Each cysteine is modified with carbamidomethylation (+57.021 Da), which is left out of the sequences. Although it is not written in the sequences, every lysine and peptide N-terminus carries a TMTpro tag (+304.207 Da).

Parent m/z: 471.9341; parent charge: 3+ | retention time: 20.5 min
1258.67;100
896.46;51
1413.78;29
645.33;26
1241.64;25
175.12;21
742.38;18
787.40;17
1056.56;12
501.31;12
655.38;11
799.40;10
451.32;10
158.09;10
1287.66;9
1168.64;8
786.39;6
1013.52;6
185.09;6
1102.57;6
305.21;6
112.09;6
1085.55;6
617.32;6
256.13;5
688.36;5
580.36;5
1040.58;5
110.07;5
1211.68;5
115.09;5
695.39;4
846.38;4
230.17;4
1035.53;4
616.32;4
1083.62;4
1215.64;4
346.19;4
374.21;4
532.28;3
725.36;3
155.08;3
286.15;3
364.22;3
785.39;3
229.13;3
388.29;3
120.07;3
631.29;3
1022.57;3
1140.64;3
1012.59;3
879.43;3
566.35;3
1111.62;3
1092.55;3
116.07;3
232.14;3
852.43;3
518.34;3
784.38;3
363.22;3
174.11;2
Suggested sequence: GRPGPP[Oxidation]GTAGAR, probable, 90%
Modifications: oxidation on P6 | Error: -0.3 ppm | Share of listed intensity explained: 46% | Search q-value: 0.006 | Species: Mus musculus | Measured neutral mass: 1412.780 Da
Interpreted peaks: imm(R-NH3) (112.09) | y1-NH3+ (158.09) | y1+ (175.12) | y2-NH3+ (229.13) | y3-NH3+ (286.15) | tag ion (305.21) | y4+ (374.21) | b2-NH3+ (501.31) | b2+ (518.34) | y6+ (532.28) | y7+ (645.33) | b4-NH3+ (655.38) | y8-NH3+ (725.36) | y8+ (742.38) | y9+ (799.40) | y10-NH3+ (879.43) | y10+ (896.46) | a8+ (1012.59) | b8-H2O+ (1022.57) | y11-NH3+ (1035.53) | b8+ (1040.58) | a9+ (1083.62) | b9+ (1111.62) | a10+ (1140.64) | b10+ (1168.64) | precursor+ (1413.78)

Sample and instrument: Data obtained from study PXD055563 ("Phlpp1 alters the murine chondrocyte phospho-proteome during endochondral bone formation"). Species sampled: Mus musculus. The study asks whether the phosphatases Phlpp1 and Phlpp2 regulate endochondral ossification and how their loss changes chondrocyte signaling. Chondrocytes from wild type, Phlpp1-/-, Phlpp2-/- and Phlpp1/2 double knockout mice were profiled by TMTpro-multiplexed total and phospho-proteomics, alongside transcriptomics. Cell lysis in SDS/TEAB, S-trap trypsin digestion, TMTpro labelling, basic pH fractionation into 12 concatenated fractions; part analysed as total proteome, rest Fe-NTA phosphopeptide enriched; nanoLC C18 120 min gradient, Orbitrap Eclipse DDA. The digest was prepared with trypsin.